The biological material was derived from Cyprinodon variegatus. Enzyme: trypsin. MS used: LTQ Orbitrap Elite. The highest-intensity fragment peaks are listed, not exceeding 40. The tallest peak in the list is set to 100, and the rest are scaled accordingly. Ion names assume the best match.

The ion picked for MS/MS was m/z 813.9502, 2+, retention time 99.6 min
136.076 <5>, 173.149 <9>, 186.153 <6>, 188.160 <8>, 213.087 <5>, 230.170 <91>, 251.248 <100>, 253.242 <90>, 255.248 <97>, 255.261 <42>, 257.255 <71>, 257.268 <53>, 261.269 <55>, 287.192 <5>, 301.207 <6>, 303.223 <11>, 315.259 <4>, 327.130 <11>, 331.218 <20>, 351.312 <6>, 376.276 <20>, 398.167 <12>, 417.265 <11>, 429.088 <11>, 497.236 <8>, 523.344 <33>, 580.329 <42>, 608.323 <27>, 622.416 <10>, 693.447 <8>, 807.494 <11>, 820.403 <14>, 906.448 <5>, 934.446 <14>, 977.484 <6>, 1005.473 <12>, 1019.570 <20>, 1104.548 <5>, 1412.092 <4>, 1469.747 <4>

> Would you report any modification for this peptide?
Yes, the following: a TMT 6/10/11-plex tag on the N-terminus and a TMT 6/10/11-plex tag on K10.

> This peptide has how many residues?
A total of 10 residues.

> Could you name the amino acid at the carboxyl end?
K, that is, lysine.

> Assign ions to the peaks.
  136.076 immonium Y
  230.170 cleaved tag
  303.223 a1
  327.130 int(PDN)
  331.218 b1
  376.276 y1
  398.167 int(PDNA)
  417.265 a2
  497.236 int(PDNAV)
  523.344 y2
  580.329 a3
  608.323 b3
  622.416 y3
  693.447 y4
  807.494 y5
  820.403 b5
  906.448 a6
  934.446 b6
  1019.570 y7
  1104.548 b8

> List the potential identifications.
1. (tmt)-TNYPDNAVFK(tmt) [99%]

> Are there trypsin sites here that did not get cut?
No.

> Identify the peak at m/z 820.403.
m/z 820.403 is assigned as b5, that is, the first 5 residues (TNYPD), charge 1+.

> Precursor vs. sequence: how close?
The expected m/z is 813.9482, making the error +2.4 ppm.

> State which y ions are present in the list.
y1, y2, y3, y4, y5 and y7.